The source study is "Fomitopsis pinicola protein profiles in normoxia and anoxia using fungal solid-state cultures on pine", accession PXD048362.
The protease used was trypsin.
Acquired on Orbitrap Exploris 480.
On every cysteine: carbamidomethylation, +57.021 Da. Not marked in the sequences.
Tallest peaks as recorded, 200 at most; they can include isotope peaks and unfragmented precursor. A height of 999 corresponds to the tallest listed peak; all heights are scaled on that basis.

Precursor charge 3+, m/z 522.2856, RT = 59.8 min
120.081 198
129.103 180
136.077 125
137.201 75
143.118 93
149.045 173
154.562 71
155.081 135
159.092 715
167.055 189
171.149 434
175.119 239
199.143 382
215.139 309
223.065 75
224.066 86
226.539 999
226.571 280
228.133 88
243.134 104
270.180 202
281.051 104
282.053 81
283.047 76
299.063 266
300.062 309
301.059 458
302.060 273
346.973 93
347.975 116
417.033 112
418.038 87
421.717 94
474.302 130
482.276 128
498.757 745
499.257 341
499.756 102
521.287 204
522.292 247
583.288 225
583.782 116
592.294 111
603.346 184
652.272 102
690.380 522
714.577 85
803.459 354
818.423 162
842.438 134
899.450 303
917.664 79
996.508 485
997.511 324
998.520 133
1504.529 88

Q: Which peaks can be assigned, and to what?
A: y9^2 (498.757); immonium W (159.092); y9 (996.508); a2 (171.149); b2 (199.143); y9^2 isotope (499.257); y9 isotope (997.511); y8 (899.450); y1 (175.119); y10-17^2 (583.288); b3 (270.180); y7 (842.438); y9 2nd isotope (998.520); y4 (482.276); y9^2 2nd isotope (499.756); y7^2 (421.717)

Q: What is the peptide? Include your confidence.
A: VVALWPGSCLHAVR (firm)